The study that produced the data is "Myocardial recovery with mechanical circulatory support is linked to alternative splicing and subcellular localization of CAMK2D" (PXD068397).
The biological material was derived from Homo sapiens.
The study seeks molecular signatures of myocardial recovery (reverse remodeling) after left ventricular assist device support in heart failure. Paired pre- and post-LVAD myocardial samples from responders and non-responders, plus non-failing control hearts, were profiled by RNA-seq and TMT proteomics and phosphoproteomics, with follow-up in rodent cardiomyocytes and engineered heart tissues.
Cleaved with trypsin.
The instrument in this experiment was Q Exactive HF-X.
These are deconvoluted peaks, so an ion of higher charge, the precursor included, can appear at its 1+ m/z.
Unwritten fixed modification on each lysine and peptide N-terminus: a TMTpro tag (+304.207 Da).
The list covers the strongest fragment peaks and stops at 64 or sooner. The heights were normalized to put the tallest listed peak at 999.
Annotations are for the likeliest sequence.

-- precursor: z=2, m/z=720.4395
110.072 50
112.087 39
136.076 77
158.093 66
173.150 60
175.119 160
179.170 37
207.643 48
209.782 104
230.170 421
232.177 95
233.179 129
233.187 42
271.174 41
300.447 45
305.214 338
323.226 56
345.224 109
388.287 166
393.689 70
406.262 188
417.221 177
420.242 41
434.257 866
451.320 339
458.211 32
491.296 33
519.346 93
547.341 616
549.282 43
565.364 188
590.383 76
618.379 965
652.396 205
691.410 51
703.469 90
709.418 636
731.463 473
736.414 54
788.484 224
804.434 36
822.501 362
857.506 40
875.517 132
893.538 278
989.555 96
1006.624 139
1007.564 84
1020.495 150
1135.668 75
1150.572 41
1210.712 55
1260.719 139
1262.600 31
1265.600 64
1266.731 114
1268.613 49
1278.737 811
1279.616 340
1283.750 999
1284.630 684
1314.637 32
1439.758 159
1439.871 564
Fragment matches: y1 451.320 | y2 565.364 | y3 652.396 | y4 709.418 | y5 822.501 | y6 893.538 | y7 1006.624 | b1 434.257 | b2 547.341 | b3 618.379 | b4 731.463 | b5 788.484 | b6 875.517 | b7 989.555 | y4-H2O 691.410 | b6-H2O 857.506 | a1 406.262 | a2 519.346 | a3 590.383 | a4 703.469 | p 1439.871 | tag ion 305.214
Peptide call: ELALGSNK - confident, 99%
Explained intensity: 53%; Bonds covered: 7 of 7; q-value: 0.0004; Protein's organism: Homo sapiens; Residues the ladder does not order: none